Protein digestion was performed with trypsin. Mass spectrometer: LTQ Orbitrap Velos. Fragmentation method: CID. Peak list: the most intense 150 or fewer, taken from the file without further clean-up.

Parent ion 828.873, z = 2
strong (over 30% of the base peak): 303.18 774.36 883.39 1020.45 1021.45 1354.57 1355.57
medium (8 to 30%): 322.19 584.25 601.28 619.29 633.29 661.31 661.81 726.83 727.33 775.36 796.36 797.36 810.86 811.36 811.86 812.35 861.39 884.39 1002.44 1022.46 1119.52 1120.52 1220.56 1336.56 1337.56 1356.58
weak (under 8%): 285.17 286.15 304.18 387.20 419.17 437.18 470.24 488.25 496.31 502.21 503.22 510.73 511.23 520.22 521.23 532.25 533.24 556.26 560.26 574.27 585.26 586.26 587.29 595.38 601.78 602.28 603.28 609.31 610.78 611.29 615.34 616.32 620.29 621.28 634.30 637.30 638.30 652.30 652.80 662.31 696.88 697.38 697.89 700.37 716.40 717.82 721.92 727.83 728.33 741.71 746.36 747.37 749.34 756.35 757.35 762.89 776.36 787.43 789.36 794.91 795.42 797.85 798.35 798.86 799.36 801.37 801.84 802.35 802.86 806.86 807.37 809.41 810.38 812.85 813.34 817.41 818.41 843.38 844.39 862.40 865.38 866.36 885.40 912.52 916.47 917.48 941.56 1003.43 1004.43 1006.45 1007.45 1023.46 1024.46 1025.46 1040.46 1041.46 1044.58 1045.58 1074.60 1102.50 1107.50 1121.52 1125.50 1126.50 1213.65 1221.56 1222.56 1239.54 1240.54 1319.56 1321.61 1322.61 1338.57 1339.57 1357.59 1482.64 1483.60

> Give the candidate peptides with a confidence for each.
GFMTTVHSYTNDQR
Reliability: secure, 99%

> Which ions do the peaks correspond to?
285.17	y2-18
286.15	y2-17
303.18	y2
304.18	y2 isotope
419.17	b4-18
437.18	b4
502.21	y8-17^2
510.73	y8^2
511.23	y8^2 isotope
520.22	b5-18
521.23	b5-18 isotope
532.25	y4
560.26	y9^2
610.78	y10^2
611.29	y10^2 isotope
619.29	b6-18
620.29	b6-18 isotope
633.29	y5
634.30	y5 isotope
637.30	b6
638.30	b6 isotope
652.30	y11-18^2
652.80	y11-18^2 isotope
661.31	y11^2
661.81	y11^2 isotope
662.31	y11^2 2nd isotope
717.82	y12-18^2
726.83	y12^2
727.33	y12^2 isotope
727.83	y12^2 2nd isotope
746.36	a7
747.37	a7 isotope
756.35	b7-18
757.35	b7-18 isotope
774.36	b7
775.36	b7 isotope
796.36	y6
797.36	y6 isotope
843.38	b8-18
861.39	b8
862.40	b8 isotope
865.38	y7-18
866.36	y7-17
883.39	y7
884.39	y7 isotope
885.40	y7 2nd isotope
1002.44	y8-18
1003.43	y8-17
1004.43	y8-17 isotope
1006.45	b9-18
1007.45	b9-18 isotope
1020.45	y8
1021.45	y8 isotope
1022.46	y8 2nd isotope
1023.46	y8 3rd isotope
1024.46	b9
1025.46	b9 isotope
1102.50	y9-17
1107.50	b10-18
1119.52	y9
1120.52	y9 isotope
1121.52	y9 2nd isotope
1125.50	b10
1126.50	b10 isotope
1220.56	y10
1221.56	y10 isotope
1222.56	y10 2nd isotope
1239.54	b11
1240.54	b11 isotope
1321.61	y11
1322.61	y11 isotope
1336.56	b12-18
1337.56	b12-18 isotope
1338.57	b12-18 2nd isotope
1339.57	b12-18 3rd isotope
1354.57	b12
1355.57	b12 isotope
1356.58	b12 2nd isotope
1357.59	b12 3rd isotope

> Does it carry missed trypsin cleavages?
Zero.

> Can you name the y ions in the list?
y2, y4, y5, y6, y7, y8, y9, y10, y11 and y12.

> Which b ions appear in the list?
b4, b6, b7, b8, b9, b10, b11 and b12.